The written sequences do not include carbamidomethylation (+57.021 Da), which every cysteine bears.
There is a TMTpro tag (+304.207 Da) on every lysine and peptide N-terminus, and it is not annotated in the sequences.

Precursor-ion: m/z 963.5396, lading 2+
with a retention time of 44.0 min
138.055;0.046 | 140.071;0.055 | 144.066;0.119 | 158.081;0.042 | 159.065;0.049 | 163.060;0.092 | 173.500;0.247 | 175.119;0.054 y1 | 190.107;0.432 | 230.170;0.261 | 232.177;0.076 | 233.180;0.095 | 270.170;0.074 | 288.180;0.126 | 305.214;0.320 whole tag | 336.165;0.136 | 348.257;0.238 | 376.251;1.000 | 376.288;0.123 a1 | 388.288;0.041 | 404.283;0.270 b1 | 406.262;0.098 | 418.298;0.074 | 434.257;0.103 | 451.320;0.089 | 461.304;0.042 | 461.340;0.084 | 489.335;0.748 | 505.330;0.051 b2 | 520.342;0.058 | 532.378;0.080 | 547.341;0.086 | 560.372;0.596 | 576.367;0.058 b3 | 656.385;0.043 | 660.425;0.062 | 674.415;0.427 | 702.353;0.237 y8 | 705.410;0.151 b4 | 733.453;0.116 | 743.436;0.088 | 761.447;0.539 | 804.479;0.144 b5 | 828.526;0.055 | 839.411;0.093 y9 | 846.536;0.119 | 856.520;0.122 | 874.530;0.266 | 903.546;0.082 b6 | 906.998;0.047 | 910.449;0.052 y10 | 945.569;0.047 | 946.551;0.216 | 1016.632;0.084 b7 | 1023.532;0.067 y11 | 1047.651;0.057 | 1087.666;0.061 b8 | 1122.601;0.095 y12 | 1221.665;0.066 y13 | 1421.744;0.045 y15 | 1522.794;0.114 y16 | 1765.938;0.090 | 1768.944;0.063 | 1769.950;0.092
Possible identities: {"VTAEVVLAHPGGGSTAR": "99%"}
Chemical formula: C77[13C]7H141N23[15N]2O26
Theoretical neutral mass: 1925.0655 Da
Cleavages seen: 10 of 16
Source protein: Dolichyl-diphosphooligosaccharide--protein glycosyltransferase subunit 1 (Rpn1, P07153)
Position in protein: 47-63
Residues the ladder does not order: P10-A16

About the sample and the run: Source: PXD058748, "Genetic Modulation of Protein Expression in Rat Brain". The sample was taken from Rattus norvegicus. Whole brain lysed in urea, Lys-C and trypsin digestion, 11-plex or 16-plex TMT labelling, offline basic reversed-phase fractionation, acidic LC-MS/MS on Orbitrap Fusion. Experimental condition: material: whole brain. The proteins were cleaved with trypsin. Tandem mass spectra were obtained on Orbitrap Fusion by means of HCD fragmentation.